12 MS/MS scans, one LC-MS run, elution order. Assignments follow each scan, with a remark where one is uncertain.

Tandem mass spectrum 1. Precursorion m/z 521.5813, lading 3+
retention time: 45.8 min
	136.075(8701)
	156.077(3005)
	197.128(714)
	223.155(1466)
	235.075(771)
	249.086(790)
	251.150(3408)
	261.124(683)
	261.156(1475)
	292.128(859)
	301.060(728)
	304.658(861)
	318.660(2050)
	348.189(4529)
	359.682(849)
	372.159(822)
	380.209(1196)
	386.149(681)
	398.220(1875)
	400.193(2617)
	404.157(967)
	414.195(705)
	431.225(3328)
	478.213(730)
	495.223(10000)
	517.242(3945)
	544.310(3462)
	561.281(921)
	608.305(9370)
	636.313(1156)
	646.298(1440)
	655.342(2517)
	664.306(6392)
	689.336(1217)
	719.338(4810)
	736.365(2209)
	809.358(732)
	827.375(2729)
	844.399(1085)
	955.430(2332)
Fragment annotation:
136.075: immonium Y
235.075: int M(ox)S
261.156: y2
292.128: int YQ
304.658: y5^2+
348.189: y3
359.682: y6-18^2+
386.149: b3-18
404.157: b3
414.195: b6^2+
431.225: y4-64
478.213: b7^2+
495.223: y4
517.242: b4
544.310: y5-64
608.305: y5
636.313: a5
646.298: b5-18
664.306: b5
719.338: y6-17
736.365: y6
809.358: b6-18
827.375: b6
955.430: b7
Leading candidate: SYH(ox)IFYQIM(ox)SNK, moderate
Observed mass: 1561.722 Da

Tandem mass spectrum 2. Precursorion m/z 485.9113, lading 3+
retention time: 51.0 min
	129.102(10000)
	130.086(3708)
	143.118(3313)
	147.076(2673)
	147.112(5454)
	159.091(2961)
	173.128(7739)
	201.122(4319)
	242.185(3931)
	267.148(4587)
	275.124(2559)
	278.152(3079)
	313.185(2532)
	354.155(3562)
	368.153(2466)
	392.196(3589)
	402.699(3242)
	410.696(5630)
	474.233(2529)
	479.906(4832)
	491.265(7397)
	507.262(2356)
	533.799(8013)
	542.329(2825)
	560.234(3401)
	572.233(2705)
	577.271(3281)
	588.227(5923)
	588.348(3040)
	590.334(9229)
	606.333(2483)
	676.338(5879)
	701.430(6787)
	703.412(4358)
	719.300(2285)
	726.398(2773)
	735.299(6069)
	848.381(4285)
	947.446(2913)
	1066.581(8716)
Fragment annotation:
129.102: y1-18
130.086: y1-17
147.112: y1
159.091: immonium W
278.152: y2
313.185: int VVN
368.153: b5-18^2+
392.196: y3
474.233: y4-17
479.906: precursor-18^3+
491.265: y4
588.227: b4-18
590.334: y5
703.412: y6
735.299: b5-18
848.381: b6-18
947.446: b7-18
Leading candidate: EW(ox)HHFLVVNMK, low; alternatively EWH(ox)HFLVVNMK, very low; alternatively EWHH(ox)FLVVNMK, very low
The peaks do not settle the modification site.
Observed mass: 1454.712 Da

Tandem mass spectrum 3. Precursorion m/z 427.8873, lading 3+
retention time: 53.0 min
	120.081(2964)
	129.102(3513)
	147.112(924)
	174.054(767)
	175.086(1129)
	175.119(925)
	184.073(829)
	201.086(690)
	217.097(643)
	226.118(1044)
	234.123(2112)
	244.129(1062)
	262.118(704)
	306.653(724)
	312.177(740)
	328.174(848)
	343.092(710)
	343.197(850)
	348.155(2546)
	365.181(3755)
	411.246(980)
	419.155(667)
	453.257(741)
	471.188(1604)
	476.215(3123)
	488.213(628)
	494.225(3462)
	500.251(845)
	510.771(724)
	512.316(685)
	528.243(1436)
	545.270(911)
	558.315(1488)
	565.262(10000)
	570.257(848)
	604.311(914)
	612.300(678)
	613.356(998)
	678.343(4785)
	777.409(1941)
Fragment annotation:
120.081: immonium F
129.102: y1-18
147.112: y1
201.086: int AE
234.123: a2
244.129: int DK
262.118: b2
343.197: int DKV
348.155: y2-17
365.181: y2
419.155: int AEW(diox)
453.257: y7^2+
476.215: y3-18
488.213: b4-17
494.225: y3
510.771: y8^2+
565.262: y4
604.311: b5
678.343: y5
777.409: y6
Leading candidate: NFDKVLAEW(diox)K, high
Mods: dioxidation on W9
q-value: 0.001
Observed mass: 1280.640 Da

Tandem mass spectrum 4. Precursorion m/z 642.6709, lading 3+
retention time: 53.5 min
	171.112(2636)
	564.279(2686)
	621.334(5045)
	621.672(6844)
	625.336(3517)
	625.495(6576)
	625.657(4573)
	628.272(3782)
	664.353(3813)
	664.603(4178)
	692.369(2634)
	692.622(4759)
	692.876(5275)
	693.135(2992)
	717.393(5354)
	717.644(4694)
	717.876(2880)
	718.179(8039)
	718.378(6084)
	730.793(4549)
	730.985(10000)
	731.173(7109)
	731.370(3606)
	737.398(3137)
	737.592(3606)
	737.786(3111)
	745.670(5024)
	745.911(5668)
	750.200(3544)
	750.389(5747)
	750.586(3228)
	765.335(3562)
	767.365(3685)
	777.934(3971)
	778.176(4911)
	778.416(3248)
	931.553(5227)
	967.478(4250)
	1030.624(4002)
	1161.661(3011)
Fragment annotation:
171.112: b2
621.334: precursor-64^3+
621.672: precursor-64^3+ iso1
628.272: y5
731.370: y13-18^2+
765.335: y6
931.553: b9
1030.624: b10
1161.661: b11
Leading candidate: VAIYK(me)LTGAVMHYGNM(ox)K, very low
Observed mass: 1924.991 Da

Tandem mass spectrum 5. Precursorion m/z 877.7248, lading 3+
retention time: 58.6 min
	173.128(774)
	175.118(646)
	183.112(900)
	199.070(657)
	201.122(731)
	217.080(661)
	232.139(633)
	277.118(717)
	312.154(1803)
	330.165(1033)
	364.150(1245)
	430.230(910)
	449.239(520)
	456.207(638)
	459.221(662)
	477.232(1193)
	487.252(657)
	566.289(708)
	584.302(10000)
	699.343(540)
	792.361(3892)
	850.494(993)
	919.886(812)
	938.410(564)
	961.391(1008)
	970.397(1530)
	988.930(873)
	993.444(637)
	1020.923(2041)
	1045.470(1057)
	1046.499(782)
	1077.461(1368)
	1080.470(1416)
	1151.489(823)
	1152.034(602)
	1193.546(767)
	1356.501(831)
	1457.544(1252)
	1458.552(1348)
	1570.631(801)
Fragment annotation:
173.128: a2
183.112: b2-18
199.070: int SE-18
201.122: b2
217.080: int SE
277.118: int EF
312.154: b3-18
330.165: b3
364.150: int SEF
430.230: y4
449.239: a4
459.221: b4-18
477.232: b4
487.252: y5
566.289: y6-18
584.302: y6
699.343: y7
919.886: y16^2+
961.391: y17-18^2+
970.397: y17^2+
988.930: y18-64^2+
993.444: y9
1020.923: y18^2+
1045.470: y19-64^2+
1077.461: y19^2+
1080.470: y10
1193.546: y11
Leading candidate: LSEFLTTSC(cam)C(cam)THLSFM(ox)DPGPEGK isolated at M+1, very high
Mods: carbamidomethylation on C9, carbamidomethylation on C10 and oxidation on M16
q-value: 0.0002
Observed mass: 2630.153 Da (M+1 peak)

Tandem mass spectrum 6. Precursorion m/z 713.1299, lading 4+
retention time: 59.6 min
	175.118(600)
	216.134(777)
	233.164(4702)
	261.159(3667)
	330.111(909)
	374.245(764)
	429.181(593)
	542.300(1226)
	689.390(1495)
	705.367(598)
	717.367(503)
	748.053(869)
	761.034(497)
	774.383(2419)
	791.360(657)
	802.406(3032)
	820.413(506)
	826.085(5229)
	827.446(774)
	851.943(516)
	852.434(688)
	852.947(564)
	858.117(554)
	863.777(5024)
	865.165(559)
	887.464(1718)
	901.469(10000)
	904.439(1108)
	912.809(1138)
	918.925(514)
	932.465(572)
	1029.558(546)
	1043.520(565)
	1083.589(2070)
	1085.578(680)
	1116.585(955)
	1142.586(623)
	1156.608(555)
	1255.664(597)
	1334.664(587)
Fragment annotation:
175.118: y1
216.134: int SK
233.164: a2
261.159: b2
374.245: b3
689.390: y6
705.367: y19^3+
717.367: y12^2+
748.053: y20^3+
802.406: y21^3+
826.085: y22^3+
851.943: y15^2+
863.777: y23^3+
901.469: y8
912.809: y24^3+
1029.558: y9
1116.585: y10
1334.664: y11
Leading candidate: LFIAYQGRPTPTAVW(diox)SKPDSNLSIR, high
Mods: dioxidation on W15
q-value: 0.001
Observed mass: 2848.490 Da

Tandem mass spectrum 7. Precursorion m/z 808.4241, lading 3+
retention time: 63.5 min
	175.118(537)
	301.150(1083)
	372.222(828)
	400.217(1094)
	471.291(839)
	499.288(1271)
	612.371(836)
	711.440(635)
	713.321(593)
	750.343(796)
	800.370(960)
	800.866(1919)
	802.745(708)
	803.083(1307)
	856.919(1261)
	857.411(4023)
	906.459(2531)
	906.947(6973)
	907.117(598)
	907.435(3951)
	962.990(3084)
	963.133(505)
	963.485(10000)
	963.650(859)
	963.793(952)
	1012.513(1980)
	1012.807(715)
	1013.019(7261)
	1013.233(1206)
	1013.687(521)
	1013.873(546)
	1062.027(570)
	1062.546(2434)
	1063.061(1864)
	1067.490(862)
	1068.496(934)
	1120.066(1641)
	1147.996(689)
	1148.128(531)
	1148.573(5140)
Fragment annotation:
175.118: y1
301.150: b3
372.222: a4
400.217: b4
471.291: a5
499.288: b5
612.371: b6
711.440: b7
800.370: y14^2+
802.745: precursor-17^3+
803.083: precursor-17^3+ iso1
856.919: y15^2+
906.459: y16^2+
962.990: y17^2+
1012.513: y18^2+
1067.490: y10
1068.496: y10 iso1
Leading candidate: KGDVVIVLTGW(diox)RPGSGFTNTMR, very low
Observed mass: 2422.250 Da

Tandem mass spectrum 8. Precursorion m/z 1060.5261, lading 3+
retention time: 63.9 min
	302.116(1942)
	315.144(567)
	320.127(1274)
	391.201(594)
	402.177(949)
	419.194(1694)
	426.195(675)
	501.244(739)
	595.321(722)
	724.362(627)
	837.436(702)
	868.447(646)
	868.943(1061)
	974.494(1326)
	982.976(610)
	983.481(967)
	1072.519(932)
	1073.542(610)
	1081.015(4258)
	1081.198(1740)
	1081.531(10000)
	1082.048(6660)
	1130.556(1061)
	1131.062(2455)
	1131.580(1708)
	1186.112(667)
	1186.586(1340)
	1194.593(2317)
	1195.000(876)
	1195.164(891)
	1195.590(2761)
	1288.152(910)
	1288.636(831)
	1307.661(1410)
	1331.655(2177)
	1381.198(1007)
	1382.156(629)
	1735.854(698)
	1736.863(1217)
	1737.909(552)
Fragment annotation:
302.116: b3-18
315.144: int WQ
320.127: b3
391.201: a4
402.177: int SWQ
419.194: b4
501.244: int VSWQ
595.321: y4
724.362: y5
837.436: y6
868.943: y15^2+
974.494: y7
983.481: y17^2+
1072.519: y19-18^2+
1081.531: y19^2+
1131.062: y20^2+
1186.586: y21-17^2+
1194.593: y9
1195.590: y9 iso1
1288.152: y22^2+
1307.661: y10
1331.655: y23^2+
1381.198: y24^2+
1736.863: y15
Leading candidate: STMVVSWQVPVNDGGSQ(deam)VIGYHLEYKER, moderate; alternatively STMVVSWQVPVN(deam)DGGSQVIGYHLEYKER, very low
The peaks do not settle the modification site.
Observed mass: 3178.556 Da

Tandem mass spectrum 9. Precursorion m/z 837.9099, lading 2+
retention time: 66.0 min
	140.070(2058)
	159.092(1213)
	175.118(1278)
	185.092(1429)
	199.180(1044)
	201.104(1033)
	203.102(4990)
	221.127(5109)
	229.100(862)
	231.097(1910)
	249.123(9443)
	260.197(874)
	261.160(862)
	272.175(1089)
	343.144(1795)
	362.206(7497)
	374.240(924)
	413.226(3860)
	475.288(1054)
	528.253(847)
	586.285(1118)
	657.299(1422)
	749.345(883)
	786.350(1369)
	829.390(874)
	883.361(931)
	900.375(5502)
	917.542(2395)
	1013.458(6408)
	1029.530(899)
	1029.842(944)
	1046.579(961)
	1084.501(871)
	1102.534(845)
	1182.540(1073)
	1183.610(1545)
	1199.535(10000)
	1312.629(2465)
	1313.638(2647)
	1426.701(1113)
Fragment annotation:
159.092: immonium W
175.118: y1
221.127: a2
249.123: b2
261.160: int FL
362.206: b3
374.240: int FLI
413.226: y3
475.288: b4
528.253: y4
657.299: y5
786.350: y6
883.361: y7-17
900.375: y7
1013.458: y8
1182.540: y9-17
1199.535: y9
1312.629: y10
1313.638: y10 iso1
Leading candidate: TFLIWINEEDHTR isolated at M+1, high
Mods: none
Observed mass: 1673.805 Da (M+1 peak)

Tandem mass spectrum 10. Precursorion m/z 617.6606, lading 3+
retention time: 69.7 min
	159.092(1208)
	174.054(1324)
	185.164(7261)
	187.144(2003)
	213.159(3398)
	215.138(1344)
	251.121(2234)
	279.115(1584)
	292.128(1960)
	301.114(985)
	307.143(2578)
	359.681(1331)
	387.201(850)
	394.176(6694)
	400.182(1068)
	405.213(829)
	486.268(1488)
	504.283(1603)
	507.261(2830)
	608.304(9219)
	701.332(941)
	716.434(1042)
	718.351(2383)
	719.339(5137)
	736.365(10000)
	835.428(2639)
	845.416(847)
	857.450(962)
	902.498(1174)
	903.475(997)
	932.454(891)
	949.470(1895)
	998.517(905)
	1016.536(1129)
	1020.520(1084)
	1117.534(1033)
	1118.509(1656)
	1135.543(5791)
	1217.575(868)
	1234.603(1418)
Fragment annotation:
159.092: immonium W
185.164: a2
187.144: int TL-28
213.159: b2
215.138: int TL
292.128: int W(kyn)T
301.114: int DAN
307.143: y2
359.681: y6-18^2+
387.201: int W(kyn)TL-18
394.176: y3
400.182: int VDAN
405.213: int W(kyn)TL
486.268: b4-18
504.283: b4
507.261: y4
608.304: y5
716.434: b6
718.351: y6-18
719.339: y6-17
736.365: y6
835.428: y7
902.498: b8
932.454: y8-17
949.470: y8
998.517: b9-18
1016.536: b9
1020.520: y9
1117.534: y10-18
1118.509: y10-17
1135.543: y10
1217.575: y11-17
1234.603: y11
Leading candidate: LVW(kyn)TLVDANVQTLSC(cam)K, high
Mods: oxidation to kynurenine on W3 and carbamidomethylation on C15
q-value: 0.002
Observed mass: 1849.960 Da

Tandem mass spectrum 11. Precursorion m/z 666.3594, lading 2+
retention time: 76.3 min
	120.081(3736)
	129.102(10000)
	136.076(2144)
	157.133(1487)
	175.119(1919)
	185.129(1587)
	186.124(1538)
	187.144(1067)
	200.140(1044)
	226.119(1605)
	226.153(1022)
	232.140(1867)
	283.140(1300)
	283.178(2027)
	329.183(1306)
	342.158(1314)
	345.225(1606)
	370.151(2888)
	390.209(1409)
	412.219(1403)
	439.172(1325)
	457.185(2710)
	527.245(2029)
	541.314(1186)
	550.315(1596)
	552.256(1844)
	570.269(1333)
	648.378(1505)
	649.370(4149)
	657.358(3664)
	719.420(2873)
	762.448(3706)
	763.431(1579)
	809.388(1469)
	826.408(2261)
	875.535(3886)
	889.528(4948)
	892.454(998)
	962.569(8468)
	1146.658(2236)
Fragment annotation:
120.081: immonium F
175.119: y1
342.158: a3
370.151: b3
439.172: b4-18
457.185: b4
541.314: y9-18^2+
550.315: y9^2+
552.256: b5-18
570.269: b5
649.370: y5
657.358: precursor-18^2+
762.448: y6
875.535: y7
962.569: y8
Leading candidate: (fo)-GFHSLIFEVVR, high
Mods: formylation on the N-terminus
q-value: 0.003
Observed mass: 1330.704 Da

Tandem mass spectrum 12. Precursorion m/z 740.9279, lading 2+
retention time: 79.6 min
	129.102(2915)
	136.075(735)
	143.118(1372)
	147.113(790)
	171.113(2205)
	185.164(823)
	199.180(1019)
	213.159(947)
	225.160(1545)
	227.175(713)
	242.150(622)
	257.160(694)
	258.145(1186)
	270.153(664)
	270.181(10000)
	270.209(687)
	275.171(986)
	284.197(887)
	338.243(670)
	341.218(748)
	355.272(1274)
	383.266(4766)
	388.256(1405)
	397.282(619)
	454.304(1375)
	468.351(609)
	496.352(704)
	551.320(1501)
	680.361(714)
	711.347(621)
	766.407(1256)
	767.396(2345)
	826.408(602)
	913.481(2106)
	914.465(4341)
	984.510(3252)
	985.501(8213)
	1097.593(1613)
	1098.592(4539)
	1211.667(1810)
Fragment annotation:
129.102: y1-18
136.075: immonium Y
143.118: a2
147.113: y1
171.113: b2
185.164: int LV-28
199.180: int LI-28
213.159: int LV
227.175: int LI
242.150: int LQ
257.160: y2-18
258.145: y2-17
270.181: b3
275.171: y2
355.272: a4
383.266: b4
388.256: y3
397.282: int VLIA
496.352: b5
551.320: y4
680.361: y5
767.396: y6
914.465: y7
985.501: y8
1098.592: y9
1211.667: y10
Leading candidate: GLVLIAFSQ(deam)YLQK, high
Mods: deamidation on Q9
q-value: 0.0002
Observed mass: 1479.841 Da

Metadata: The analysed material came from Mus musculus. Sample conditions: material: tibialis anterior muscle (pooled); extract: diGly (K-ε-GG) ubiquitin remnant peptide enrichment. Enzyme: trypsin. Instrument = Orbitrap Fusion Lumos; fragmentation = HCD.